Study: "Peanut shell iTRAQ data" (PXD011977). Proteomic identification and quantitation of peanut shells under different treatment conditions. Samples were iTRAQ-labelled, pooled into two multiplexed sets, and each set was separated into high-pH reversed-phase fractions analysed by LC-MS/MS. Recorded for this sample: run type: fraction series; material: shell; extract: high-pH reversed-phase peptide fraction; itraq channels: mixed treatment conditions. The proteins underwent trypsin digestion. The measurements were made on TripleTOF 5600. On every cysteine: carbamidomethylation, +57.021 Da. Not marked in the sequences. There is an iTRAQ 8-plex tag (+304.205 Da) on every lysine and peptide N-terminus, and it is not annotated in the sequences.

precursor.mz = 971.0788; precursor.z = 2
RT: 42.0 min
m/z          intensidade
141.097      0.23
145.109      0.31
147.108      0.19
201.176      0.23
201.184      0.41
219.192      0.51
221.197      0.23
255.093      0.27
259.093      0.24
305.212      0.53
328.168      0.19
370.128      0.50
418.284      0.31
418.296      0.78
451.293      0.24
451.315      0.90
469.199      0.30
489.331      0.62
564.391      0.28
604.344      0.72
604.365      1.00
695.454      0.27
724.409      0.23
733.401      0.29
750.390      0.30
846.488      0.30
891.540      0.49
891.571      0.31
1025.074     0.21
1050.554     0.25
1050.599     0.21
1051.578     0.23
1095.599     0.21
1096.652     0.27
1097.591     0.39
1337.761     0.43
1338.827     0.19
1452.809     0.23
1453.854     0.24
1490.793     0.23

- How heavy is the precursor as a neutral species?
  Multiplying (m/z − 1.00728) by 2 gives a neutral mass of 1940.143 Da.

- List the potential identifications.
  LAN(+0.98)EIGFPVMIK
Estimated confidence: confident, 99%
Other contenders: none close

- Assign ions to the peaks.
  451.315 → y1
564.391 → y2
695.454 → y3
891.571 → y5
1337.761 → y9
1452.809 → y10
418.296 → b1
489.331 → b2
604.365 → b3
733.401 → b4
846.488 → b5
1490.793 → b11
328.168 → PVM internal
305.212 → intact tag

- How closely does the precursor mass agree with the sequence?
  The m/z calculates to 971.0706, so the error is +8.5 ppm.

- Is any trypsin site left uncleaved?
  No missed cleavages.

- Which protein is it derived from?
  biotin carboxylase (Ahy_A03g013369, A0A445DVB4), residues 314 to 325 (other genes whose proteins hold it: 7).

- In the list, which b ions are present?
  b1, b2, b3, b4, b5 and b11.